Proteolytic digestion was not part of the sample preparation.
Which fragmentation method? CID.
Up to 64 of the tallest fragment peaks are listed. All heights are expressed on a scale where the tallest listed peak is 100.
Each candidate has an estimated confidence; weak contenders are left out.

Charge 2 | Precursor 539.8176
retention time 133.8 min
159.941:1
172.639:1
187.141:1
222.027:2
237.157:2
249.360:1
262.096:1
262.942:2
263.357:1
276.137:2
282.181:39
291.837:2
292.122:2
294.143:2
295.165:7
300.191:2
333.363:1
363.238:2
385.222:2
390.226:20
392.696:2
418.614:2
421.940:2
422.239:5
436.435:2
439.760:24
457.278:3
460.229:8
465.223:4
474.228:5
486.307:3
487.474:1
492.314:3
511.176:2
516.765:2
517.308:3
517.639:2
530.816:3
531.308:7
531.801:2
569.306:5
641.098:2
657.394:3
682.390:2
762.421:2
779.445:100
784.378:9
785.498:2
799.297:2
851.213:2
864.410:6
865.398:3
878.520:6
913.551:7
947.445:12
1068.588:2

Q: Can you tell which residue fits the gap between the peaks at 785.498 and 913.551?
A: The residue matching the gap of 128.053 is glutamine (Q), residue mass 128.059.

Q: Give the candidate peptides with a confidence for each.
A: ISVPIFKQF
Chance of being right: 0.99
Other candidates: none in contention

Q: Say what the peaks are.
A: 282.181 = b3-H2O; 294.143 = y2; 300.191 = b3; 390.226 = y6 2+; 422.239 = y3; 439.760 = y7 2+; 457.278 = b8 2+; 486.307 = int. PIFK; 492.314 = b5-H2O; 530.816 = parent-H2O 2+; 531.308 = parent-NH3 2+; 569.306 = y4; 657.394 = b6; 682.390 = y5; 762.421 = y6-NH3; 779.445 = y6; 785.498 = b7; 878.520 = y7; 913.551 = b8